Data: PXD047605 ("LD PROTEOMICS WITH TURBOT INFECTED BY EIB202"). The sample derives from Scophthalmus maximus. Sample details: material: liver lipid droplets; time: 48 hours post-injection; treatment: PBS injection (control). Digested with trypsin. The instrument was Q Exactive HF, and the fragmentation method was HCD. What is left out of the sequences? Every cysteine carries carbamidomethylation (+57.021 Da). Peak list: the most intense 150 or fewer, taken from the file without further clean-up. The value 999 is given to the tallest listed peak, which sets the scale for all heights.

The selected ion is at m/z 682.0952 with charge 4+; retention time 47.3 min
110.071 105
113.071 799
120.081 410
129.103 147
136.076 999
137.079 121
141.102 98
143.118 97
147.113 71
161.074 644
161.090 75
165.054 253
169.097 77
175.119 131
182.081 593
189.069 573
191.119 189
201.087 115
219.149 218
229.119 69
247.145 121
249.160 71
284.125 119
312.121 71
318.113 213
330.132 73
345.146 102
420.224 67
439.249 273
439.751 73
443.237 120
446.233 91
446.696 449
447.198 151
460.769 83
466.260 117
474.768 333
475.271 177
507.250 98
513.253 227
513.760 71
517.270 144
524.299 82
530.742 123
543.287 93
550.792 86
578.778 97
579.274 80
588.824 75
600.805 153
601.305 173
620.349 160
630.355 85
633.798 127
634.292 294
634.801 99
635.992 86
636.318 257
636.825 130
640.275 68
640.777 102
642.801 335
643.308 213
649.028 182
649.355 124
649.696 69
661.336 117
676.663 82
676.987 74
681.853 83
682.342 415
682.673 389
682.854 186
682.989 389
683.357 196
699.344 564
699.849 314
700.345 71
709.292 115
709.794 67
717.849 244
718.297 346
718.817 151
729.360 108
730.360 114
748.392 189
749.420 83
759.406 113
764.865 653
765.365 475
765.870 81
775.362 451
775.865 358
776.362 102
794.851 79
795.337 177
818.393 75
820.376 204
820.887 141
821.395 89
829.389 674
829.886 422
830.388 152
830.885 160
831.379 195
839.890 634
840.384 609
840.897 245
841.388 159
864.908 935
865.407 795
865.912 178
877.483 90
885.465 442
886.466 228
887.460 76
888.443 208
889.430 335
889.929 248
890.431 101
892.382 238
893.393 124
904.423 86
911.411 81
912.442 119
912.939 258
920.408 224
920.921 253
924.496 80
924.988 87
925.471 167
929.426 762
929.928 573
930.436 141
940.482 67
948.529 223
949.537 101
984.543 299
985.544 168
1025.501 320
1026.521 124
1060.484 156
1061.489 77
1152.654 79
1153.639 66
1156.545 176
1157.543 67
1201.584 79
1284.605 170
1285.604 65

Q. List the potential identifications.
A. KHQILEQAVEDYADTVHQLSGTSR (0.99)

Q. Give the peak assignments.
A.
110.071: immonium H
136.076: immonium Y
137.079: immonium Y isotope
175.119: y1+
420.224: y4+
439.249: b7++
439.751: b7++ isotope
443.237: y8++
466.260: b8-NH3++
474.768: b8++
475.271: b8++ isotope
507.250: y5+
524.299: b9++
543.287: y10++
588.824: b10++
600.805: y11++
601.305: y11++ isotope
620.349: y6+
636.318: y12++
636.825: y12++ isotope
717.849: y13++
748.392: y7+
749.420: b6+
775.362: y14++
775.865: y14++ isotope
776.362: y14++ 2nd isotope
831.379: y15-NH3++
839.890: y15++
840.384: y15++ isotope
877.483: b7+
885.465: y8+
886.466: y8+ isotope
889.430: y16++
889.929: y16++ isotope
890.431: y16++ 2nd isotope
912.442: b16-NH3++
912.939: b16-NH3++ isotope
948.529: b8+
949.537: b8+ isotope
984.543: y9+
985.544: y9+ isotope
Probable second peptide in the scan: GMEAEMIQMHEELAAAER/3 at m/z 682.64, with b2+ 189.069, b3+ 318.113, y4+ 446.233, y5+ 517.270, y6+ 630.355, y7+ 759.406, y8+ 888.443, y9+ 1025.501, y10+ 1156.545, y11+ 1284.605